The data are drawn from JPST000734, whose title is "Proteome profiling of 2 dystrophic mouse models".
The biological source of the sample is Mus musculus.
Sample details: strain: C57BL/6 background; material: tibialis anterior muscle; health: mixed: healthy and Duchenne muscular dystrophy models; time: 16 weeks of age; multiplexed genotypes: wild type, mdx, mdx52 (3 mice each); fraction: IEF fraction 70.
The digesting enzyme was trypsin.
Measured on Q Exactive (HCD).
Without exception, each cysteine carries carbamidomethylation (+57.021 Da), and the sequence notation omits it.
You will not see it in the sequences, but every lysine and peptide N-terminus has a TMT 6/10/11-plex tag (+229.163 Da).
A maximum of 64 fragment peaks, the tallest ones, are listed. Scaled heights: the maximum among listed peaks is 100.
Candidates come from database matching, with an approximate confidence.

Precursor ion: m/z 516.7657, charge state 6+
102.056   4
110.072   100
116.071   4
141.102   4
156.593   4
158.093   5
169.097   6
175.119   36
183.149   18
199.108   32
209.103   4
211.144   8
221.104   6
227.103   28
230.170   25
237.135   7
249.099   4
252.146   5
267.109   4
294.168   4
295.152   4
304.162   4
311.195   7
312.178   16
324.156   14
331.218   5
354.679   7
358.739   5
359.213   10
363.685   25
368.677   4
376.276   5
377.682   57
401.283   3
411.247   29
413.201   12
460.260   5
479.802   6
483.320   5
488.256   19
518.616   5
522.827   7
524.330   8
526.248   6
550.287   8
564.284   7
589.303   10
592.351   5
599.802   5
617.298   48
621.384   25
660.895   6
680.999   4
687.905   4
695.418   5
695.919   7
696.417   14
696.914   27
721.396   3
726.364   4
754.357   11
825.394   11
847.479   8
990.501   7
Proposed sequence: EEEHAPEPIVHREEEHAPEPIVHR 0.99
PTMs: only the fixed ones
Calculated monoisotopic mass: 3094.5423 Da
Precursor error: +2.6 ppm
Intensity explained: 77%
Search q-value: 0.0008
Species: Mus musculus
Observed mass: 3094.551 Da
Fragment assignments:
102.056   4 immonium E
110.072   100 immonium H
116.071   4 ?
141.102   4 int AP-CO
156.593   4 y2++
158.093   5 y1-NH3
169.097   6 int AP
175.119   36 y1
183.149   18 int PI-CO
199.108   32 int PE-CO
209.103   4 int HA
211.144   8 int PI
221.104   6 ?
227.103   28 int PE
230.170   25 cleaved tag
237.135   7 int VH
249.099   4 int EH-H2O
252.146   5 ?
267.109   4 int EH
294.168   4 y2-H2O
295.152   4 y2-NH3
304.162   4 ?
311.195   7 y5++
312.178   16 y2
324.156   14 int PEP
331.218   5 a1
354.679   7 ?
358.739   5 ?
359.213   10 b1
363.685   25 ?
368.677   4 b4-H2O++
376.276   5 ?
377.682   57 b4++
401.283   3 ?
411.247   29 y3
413.201   12 b5++
460.260   5 a2
479.802   6 ?
483.320   5 ?
488.256   19 b2
518.616   5 ?
522.827   7 ?
524.330   8 y4
526.248   6 b7++
550.287   8 ?
564.284   7 ?
589.303   10 a3
592.351   5 ?
599.802   5 ?
617.298   48 b3
621.384   25 y5
660.895   6 ?
680.999   4 b15+++
687.905   4 ?
695.418   5 ?
695.919   7 ?
696.417   14 ?
696.914   27 ?
721.396   3 ?
726.364   4 a4
754.357   11 b4
825.394   11 b5
847.479   8 y7
990.501   7 ?